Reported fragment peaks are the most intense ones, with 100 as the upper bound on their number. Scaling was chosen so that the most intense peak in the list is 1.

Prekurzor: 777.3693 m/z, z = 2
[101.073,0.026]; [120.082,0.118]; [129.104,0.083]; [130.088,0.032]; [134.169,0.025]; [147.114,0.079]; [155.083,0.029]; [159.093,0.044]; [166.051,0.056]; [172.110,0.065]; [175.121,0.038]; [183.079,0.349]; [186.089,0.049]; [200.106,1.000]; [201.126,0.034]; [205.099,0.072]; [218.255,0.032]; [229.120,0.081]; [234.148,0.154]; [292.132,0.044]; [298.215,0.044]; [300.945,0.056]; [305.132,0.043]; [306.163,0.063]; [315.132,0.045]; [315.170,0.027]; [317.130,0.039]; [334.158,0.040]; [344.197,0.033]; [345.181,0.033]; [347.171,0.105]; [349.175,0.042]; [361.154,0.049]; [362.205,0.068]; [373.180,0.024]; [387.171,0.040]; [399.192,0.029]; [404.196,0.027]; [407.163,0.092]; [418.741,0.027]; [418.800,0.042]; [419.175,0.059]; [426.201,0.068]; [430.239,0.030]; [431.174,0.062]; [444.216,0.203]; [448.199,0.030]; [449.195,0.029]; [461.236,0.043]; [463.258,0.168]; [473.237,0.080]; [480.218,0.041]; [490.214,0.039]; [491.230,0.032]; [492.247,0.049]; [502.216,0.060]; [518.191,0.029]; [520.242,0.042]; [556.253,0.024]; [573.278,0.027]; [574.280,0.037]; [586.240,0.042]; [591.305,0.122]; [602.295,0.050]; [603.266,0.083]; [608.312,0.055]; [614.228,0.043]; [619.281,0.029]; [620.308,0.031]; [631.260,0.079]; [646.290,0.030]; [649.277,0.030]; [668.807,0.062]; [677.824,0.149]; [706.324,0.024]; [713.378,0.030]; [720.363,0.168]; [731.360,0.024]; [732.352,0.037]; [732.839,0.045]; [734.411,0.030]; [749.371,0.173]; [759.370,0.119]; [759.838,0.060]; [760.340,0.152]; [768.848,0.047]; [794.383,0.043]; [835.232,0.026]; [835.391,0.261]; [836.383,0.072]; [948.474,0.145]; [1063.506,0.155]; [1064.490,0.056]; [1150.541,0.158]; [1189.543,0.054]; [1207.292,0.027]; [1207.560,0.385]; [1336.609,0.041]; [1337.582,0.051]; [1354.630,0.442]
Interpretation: AQFGSDLDEQTQSK (prob. 99%)
Modifications: none
Error: +15.1 ppm
Intensity explained: 60%
Bonds covered: 11 of 13
Neutral mass: 1552.724 Da
Termini: one end was not made by the enzyme
Order not shown by the fragments: A1-Q2, E9-Q10
Assignments: immonium Q at 101.073; immonium F at 120.082; y1-H2O at 129.104; y1-NH3 at 130.088; y1 at 147.114; a2 at 172.110; b2-NH3 at 183.079; b2 at 200.106; int. DL-CO at 201.126; int. FG at 205.099; int. DL at 229.120; y2 at 234.148; int. FGS at 292.132; y3-H2O at 344.197; y3-NH3 at 345.181; b3 at 347.171; y3 at 362.205; int. GSDL at 373.180; b4-NH3 at 387.171; b4 at 404.196; int. FGSD at 407.163; y4 at 463.258; b5 at 491.230; y12-H2O^2+ at 668.807; y12^2+ at 677.824; y6 at 720.363; y13-H2O^2+ at 732.839; precursor-NH3^2+ at 768.848; y7 at 835.391; y8 at 948.474; y9 at 1063.506; y10 at 1150.541; y11-H2O at 1189.543; y11 at 1207.560; y12-H2O at 1336.609; y12 at 1354.630

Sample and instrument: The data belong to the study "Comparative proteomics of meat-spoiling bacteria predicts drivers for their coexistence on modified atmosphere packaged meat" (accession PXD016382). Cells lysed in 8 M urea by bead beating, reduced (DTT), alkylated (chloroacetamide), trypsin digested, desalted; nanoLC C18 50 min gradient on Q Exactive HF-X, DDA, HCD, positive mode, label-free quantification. The sample: material: bacterial cells; medium: meat simulation medium; time: exponential growth phase. Protein cleavage by trypsin. Precursors were fragmented using HCD; instrument: Q Exactive HF-X.